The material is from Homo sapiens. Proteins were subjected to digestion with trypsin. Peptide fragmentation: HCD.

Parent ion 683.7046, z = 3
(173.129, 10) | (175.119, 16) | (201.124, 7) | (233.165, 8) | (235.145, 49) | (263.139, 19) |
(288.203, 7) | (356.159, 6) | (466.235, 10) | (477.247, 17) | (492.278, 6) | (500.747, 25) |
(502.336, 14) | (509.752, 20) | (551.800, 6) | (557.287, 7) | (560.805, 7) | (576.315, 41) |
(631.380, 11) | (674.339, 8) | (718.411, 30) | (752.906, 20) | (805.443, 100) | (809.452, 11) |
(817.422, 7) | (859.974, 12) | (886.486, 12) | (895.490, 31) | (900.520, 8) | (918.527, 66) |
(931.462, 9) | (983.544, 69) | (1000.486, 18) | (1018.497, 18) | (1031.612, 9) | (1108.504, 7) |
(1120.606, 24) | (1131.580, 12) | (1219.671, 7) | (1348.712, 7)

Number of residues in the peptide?
Length: 19 residues.

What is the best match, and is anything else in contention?
PLHEVPSGNSLLSSETILR [almost certain]

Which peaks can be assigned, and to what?
y1 175.119, y2 288.203, y4 502.336, y5 631.380, y6 718.411, y7 805.443, y8 918.527, y9 1031.612, b4 477.247, b5 576.315, b8 817.422, b9 931.462, b9²⁺ 466.235, b10 1018.497, b10²⁺ 509.752, b11 1131.580, y8-H2O 900.520, b10-H2O 1000.486, b10-H2O²⁺ 500.747, b11-H2O²⁺ 557.287, int SL-CO 173.129, int SL 201.124, int PSGN 356.159